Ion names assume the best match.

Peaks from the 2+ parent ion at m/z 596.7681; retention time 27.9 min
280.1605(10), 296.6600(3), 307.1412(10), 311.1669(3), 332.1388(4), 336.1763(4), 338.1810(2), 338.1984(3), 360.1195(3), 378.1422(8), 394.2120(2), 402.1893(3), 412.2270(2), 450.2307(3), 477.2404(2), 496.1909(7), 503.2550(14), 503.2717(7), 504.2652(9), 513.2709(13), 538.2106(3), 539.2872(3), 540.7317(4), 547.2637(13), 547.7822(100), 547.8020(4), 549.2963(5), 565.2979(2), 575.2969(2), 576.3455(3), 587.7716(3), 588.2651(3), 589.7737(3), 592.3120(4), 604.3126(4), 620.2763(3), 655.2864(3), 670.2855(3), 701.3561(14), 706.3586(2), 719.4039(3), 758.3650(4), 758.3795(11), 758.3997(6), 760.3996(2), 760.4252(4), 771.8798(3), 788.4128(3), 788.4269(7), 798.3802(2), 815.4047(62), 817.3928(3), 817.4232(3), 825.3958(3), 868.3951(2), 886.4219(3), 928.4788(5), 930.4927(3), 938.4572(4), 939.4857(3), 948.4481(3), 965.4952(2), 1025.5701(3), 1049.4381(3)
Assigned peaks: b3-H3PO4 at 280.16 | y2 at 307.14 | b3 at 378.14 | b5-H3PO4 at 394.21 | y4 at 503.27 | y10-H2O²⁺ at 504.27 | y10²⁺ at 513.27 | parent-H3PO4²⁺ at 547.78 | parent-H2O²⁺ at 587.77 | parent-NH3²⁺ at 588.27 | b7-H3PO4 at 592.31 | y5 at 604.31 | y6 at 701.36 | y7 at 758.38 | b9-H3PO4 at 788.43 | y8-NH3 at 798.38 | y8 at 815.40 | b9-H2O at 868.40 | b9 at 886.42 | y9 at 928.48 | b10-H3PO4 at 948.45
Interpretation: S[+79.9663]PLGGPTPVC[+57.0215]K, probability 99%
Explained intensity: 64%
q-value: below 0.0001
Organism: Homo sapiens
Neutral mass: 1191.522 Da
Order not shown by the fragments: P8-V9, C10-K11

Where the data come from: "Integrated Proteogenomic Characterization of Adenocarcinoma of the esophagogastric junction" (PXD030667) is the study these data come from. Taxonomy: Homo sapiens. Proteolysis: trypsin. Spectra from autoflex.